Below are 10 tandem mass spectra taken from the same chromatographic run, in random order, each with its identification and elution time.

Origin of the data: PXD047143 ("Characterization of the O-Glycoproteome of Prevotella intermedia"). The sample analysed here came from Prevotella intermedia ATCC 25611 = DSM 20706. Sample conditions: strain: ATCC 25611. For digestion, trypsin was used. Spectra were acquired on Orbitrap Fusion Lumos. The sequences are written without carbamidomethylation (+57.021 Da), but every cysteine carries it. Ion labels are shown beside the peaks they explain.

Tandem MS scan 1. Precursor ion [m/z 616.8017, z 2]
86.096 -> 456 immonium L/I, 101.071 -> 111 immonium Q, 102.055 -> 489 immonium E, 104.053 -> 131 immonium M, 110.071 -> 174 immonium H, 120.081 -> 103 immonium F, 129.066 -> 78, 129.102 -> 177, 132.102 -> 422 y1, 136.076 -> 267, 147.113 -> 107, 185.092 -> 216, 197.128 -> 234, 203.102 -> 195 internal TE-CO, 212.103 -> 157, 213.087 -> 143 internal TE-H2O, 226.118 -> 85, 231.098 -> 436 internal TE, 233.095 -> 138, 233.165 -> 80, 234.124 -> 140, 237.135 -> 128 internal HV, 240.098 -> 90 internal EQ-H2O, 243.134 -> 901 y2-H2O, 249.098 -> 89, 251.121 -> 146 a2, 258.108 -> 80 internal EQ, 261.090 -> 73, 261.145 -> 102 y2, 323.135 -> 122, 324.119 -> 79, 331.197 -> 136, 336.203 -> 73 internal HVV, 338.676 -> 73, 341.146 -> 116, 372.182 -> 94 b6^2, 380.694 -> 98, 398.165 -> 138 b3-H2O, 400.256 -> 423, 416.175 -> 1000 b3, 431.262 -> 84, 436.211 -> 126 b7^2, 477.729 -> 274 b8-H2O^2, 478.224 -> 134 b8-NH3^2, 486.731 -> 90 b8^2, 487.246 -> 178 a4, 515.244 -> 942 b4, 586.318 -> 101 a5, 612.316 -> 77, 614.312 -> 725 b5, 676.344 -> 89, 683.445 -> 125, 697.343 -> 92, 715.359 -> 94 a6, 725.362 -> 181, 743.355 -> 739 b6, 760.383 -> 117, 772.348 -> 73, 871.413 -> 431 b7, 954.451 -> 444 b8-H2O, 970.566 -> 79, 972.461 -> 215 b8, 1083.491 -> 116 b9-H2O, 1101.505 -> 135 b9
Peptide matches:
1. MFHVVEQTEL (confidence 99%)
RT (min): 39.5

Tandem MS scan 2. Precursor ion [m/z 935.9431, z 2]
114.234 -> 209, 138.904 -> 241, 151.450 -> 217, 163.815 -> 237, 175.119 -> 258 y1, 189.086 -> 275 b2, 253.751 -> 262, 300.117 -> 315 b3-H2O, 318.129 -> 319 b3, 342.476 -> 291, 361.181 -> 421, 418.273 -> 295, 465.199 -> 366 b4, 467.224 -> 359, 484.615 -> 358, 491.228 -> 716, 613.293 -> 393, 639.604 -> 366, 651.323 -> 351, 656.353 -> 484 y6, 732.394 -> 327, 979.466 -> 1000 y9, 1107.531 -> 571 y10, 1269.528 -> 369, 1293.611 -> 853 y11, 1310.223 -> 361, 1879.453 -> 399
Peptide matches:
1. TSEFLWQEGHTAHATR (confidence 99%)
RT (min): 27.7

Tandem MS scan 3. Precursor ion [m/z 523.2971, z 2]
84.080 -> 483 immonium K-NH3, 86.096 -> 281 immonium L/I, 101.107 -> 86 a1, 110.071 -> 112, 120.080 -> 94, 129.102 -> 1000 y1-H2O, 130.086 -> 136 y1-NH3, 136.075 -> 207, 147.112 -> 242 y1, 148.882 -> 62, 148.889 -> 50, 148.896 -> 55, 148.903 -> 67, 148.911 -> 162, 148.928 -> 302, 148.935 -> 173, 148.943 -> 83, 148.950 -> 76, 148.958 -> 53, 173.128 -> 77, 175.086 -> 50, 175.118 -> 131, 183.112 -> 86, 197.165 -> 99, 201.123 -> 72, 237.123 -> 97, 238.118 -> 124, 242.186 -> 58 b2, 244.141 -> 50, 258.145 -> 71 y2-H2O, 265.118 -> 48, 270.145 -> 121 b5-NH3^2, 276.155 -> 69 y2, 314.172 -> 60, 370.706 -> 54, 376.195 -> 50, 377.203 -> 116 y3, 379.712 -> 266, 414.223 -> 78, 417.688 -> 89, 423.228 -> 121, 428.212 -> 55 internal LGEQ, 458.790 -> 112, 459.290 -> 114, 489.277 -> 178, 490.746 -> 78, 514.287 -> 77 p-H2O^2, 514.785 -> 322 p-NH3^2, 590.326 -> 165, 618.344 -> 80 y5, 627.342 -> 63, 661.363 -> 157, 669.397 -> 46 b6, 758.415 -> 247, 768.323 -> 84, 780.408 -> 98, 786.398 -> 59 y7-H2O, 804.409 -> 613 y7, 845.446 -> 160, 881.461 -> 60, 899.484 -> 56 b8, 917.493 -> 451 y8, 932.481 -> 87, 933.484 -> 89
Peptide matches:
1. KLGEQLTEK (confidence 99%)
RT (min): 22.2

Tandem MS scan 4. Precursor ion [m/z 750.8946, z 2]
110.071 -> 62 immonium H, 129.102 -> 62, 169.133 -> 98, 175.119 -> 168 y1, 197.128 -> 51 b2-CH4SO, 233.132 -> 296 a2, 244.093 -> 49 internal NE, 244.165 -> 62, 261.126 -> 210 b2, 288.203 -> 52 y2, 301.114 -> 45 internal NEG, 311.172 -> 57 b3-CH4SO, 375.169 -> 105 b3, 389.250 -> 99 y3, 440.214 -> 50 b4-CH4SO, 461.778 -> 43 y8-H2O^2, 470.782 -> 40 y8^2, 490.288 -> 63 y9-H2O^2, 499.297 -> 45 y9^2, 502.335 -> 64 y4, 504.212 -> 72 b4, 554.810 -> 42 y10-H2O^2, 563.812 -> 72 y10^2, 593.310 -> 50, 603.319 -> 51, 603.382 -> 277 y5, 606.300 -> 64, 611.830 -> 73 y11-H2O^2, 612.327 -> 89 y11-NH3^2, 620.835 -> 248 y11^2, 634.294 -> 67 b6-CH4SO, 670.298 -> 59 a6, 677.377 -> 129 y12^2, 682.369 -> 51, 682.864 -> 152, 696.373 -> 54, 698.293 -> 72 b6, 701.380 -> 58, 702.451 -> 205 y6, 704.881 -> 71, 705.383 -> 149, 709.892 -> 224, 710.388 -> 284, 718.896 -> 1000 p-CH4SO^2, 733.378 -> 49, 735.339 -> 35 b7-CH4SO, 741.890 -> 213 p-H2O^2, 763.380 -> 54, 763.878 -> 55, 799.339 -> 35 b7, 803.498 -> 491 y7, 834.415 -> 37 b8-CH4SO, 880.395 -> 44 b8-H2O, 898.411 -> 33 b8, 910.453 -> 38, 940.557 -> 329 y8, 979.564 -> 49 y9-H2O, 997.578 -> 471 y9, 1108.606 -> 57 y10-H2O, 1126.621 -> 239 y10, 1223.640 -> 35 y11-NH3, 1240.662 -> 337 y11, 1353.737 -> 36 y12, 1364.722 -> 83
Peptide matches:
1. M[Oxidation]LNEGHTVTLTLR (confidence 99%)
RT (min): 31.1

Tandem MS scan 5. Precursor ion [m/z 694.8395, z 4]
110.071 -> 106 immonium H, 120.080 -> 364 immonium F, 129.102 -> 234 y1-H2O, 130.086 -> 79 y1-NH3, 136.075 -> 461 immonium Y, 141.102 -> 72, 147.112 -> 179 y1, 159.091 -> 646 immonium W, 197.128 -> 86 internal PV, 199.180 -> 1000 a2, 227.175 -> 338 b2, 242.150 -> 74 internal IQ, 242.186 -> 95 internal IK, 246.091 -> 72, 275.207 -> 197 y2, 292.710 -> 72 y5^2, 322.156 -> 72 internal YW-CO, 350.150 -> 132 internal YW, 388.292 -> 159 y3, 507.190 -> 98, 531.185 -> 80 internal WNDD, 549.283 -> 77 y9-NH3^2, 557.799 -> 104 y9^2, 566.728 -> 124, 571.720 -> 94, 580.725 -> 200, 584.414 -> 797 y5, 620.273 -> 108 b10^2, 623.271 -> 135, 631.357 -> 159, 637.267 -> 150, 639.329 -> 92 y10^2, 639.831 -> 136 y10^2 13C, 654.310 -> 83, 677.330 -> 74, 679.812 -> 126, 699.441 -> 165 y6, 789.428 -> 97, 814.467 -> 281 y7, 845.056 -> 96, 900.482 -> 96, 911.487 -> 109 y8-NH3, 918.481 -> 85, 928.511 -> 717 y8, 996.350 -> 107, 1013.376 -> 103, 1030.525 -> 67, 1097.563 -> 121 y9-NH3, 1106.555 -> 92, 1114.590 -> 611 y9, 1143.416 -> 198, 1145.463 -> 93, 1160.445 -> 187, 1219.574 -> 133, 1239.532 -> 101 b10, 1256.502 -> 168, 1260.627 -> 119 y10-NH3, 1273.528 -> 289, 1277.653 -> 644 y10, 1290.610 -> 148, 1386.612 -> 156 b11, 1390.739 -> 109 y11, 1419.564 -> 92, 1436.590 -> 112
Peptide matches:
1. IIQNQTHEDCFIYWNDDPVIKK (confidence 99%)
RT (min): 38.9

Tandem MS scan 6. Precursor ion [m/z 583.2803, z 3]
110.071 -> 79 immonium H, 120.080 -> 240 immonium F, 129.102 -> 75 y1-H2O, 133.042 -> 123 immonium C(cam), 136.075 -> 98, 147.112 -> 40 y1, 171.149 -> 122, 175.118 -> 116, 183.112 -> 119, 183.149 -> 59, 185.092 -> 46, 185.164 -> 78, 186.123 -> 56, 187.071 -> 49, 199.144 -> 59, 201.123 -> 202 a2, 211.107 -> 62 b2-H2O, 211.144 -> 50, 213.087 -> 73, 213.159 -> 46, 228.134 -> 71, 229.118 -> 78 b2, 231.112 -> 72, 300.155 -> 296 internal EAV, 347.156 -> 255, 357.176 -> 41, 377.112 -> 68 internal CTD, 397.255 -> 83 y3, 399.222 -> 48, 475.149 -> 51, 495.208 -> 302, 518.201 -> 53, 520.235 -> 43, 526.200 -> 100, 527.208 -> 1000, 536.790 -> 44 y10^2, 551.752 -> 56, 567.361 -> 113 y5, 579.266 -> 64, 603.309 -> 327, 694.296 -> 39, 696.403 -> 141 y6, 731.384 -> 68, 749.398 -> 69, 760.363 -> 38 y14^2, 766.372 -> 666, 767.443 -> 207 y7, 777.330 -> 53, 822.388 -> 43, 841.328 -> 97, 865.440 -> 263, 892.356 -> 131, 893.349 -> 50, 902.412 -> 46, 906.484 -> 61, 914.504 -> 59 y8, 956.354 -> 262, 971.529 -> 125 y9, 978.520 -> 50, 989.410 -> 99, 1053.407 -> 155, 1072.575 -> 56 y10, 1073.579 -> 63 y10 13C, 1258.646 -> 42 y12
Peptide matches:
1. EVCTDATGFAEAVHIK (confidence 99%)
RT (min): 37.8

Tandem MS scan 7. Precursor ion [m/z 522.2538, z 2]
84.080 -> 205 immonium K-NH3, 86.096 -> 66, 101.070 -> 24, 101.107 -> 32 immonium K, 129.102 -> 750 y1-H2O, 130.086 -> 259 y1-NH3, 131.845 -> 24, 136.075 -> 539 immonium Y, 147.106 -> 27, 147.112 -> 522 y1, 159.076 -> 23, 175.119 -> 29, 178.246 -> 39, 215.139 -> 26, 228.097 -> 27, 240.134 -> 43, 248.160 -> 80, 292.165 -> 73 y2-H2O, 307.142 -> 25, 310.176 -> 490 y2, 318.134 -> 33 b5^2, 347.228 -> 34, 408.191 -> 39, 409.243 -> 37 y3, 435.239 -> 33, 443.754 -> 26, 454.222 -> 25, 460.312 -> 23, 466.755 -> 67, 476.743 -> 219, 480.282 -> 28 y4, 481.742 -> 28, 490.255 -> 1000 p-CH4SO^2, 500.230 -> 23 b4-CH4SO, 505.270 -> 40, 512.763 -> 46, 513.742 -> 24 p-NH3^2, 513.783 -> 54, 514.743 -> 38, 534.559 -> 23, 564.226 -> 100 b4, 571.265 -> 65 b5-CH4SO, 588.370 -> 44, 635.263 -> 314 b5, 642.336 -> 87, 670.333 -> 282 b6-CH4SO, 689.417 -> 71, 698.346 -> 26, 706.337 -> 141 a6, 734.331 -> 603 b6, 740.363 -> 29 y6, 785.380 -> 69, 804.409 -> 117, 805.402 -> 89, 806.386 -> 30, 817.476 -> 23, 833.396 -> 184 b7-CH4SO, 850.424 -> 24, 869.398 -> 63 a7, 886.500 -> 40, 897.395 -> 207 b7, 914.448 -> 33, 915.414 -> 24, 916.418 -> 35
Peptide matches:
1. M[Oxidation]RMEAVYK (confidence 95%)
RT (min): 21.6

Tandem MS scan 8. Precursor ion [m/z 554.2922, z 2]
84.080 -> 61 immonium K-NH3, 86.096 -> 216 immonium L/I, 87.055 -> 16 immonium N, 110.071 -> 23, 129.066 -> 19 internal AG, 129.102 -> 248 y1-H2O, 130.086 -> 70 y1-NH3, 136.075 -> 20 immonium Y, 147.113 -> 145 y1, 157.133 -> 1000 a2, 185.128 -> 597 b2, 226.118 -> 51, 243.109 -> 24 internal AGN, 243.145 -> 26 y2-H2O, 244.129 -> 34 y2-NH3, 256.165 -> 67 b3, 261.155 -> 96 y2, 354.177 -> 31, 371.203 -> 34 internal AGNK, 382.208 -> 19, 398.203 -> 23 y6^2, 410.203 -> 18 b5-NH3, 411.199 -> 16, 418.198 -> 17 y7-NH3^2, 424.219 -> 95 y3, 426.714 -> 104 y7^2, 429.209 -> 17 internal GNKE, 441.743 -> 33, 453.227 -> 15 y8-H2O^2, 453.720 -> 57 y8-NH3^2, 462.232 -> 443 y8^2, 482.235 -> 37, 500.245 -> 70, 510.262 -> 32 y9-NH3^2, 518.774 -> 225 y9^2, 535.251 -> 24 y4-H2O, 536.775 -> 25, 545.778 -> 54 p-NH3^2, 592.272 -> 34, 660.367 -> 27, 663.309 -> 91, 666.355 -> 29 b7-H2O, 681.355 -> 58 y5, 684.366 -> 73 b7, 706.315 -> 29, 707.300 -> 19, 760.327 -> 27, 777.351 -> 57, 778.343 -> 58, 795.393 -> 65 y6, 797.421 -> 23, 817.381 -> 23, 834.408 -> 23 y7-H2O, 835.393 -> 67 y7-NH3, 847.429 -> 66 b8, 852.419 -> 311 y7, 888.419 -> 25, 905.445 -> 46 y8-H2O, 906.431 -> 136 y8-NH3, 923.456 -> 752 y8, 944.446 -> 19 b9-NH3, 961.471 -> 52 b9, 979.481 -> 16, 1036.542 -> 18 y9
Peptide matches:
1. ALAGNKEYNK (confidence 99%)
RT (min): 18.0

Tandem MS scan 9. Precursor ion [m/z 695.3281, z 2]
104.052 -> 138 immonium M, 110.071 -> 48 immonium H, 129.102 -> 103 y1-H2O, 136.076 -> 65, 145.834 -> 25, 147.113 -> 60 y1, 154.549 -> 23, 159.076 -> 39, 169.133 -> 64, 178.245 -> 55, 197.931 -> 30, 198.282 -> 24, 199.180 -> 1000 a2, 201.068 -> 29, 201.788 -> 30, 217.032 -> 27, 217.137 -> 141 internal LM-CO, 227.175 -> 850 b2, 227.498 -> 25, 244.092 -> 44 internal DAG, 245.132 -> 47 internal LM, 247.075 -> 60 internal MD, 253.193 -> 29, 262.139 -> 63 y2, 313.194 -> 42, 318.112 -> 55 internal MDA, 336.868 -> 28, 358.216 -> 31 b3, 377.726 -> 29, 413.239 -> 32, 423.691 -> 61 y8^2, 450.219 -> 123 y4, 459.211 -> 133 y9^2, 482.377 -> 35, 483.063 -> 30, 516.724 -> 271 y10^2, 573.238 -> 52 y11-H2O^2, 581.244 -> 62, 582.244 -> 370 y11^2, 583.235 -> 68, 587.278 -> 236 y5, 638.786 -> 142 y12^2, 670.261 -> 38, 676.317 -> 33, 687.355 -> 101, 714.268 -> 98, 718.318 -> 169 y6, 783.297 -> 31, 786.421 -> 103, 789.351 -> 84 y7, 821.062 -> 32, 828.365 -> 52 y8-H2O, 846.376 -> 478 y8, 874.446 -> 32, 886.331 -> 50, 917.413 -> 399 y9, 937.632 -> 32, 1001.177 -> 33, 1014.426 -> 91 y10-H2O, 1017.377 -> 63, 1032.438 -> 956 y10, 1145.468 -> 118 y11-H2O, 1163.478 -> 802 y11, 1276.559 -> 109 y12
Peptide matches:
1. ILMDAGAMHSTDK (confidence 99%)
RT (min): 29.0

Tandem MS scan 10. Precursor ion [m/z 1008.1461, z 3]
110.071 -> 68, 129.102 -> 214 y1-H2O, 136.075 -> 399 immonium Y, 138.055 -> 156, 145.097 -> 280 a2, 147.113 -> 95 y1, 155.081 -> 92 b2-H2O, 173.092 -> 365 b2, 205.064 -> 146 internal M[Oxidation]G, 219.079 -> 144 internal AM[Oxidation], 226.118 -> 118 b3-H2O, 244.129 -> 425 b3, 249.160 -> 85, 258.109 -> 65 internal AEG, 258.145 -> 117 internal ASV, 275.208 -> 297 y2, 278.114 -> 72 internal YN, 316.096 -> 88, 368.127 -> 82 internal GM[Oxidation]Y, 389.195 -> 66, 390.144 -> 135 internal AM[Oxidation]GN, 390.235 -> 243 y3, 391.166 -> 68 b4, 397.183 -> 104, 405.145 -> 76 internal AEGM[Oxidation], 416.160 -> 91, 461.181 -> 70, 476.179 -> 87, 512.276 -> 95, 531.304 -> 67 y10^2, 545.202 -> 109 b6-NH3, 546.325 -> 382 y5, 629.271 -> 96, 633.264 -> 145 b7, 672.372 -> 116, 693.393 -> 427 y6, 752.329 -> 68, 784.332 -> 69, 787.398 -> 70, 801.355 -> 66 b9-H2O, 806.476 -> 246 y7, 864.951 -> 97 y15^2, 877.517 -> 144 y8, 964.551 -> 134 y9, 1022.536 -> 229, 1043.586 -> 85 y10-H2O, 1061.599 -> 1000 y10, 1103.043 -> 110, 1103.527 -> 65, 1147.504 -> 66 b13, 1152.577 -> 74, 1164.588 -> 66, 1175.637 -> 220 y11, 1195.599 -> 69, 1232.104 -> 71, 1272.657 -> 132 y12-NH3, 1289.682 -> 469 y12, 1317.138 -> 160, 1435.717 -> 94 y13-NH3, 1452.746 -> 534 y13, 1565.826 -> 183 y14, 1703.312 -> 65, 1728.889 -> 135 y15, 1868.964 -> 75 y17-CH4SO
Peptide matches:
1. TAAM[Oxidation]GNASVAAEGM[Oxidation]YLYNNPSALFGVDKK (confidence 99%)
RT (min): 45.1